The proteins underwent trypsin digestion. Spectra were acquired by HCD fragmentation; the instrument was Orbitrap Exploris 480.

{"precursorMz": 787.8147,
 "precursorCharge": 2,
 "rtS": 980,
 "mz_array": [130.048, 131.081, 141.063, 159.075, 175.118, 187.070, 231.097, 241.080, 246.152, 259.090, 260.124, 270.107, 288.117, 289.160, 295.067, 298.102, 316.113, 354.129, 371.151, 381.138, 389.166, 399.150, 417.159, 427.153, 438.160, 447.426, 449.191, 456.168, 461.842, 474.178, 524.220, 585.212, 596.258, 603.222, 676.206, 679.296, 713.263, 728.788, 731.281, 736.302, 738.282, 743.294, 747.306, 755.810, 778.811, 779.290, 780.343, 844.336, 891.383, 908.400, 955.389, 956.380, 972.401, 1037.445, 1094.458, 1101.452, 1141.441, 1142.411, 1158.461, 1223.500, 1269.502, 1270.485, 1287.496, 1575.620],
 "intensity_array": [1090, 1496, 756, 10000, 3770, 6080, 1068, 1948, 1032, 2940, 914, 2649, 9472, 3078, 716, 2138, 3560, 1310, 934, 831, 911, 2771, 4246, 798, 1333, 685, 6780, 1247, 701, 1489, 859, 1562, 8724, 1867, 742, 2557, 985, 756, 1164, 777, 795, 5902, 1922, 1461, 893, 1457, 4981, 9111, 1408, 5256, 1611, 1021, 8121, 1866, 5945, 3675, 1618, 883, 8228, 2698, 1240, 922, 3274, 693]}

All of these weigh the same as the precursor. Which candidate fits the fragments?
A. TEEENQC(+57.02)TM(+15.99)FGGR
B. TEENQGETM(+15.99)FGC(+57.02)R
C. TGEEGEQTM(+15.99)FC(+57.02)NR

C, sequence TGEEGEQTM(+15.99)FC(+57.02)NR. Ion types: b and y; matched: 7 for A, 4 for B and 15 for C.

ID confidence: very high
Identified fragments: [(131.081, "a2+"), (141.063, "b2-H2O+"), (159.075, "b2+"), (175.118, "y1+"), (187.070, "internal GE"), (231.097, "internal EE-CO"), (241.080, "internal EE-H2O"), (259.090, "internal EE"), (260.124, "a3+"), (270.107, "b3-H2O+"), (288.117, "b3+"), (289.160, "y2+"), (298.102, "internal GEE-H2O"), (316.113, "internal GEE"), (389.166, "a4+"), (399.150, "b4-H2O+"), (417.159, "b4+"), (449.191, "y3+"), (456.168, "b5-H2O+"), (474.178, "b5+"), (585.212, "b6-H2O+"), (596.258, "y4+"), (603.222, "b6+"), (679.296, "y5-CH4SO+"), (713.263, "b7-H2O+"), (731.281, "b7+"), (743.294, "y5+"), (755.810, "p-CH4SO++"), (778.811, "p-H2O++"), (779.290, "p-NH3++"), (780.343, "y6-CH4SO+"), (844.336, "y6+"), (908.400, "y7-CH4SO+"), (972.401, "y7+"), (1037.445, "y8-CH4SO+"), (1094.458, "y9-CH4SO+"), (1141.441, "y9-NH3+"), (1158.461, "y9+"), (1223.500, "y10-CH4SO+"), (1269.502, "y10-H2O+"), (1270.485, "y10-NH3+"), (1287.496, "y10+")]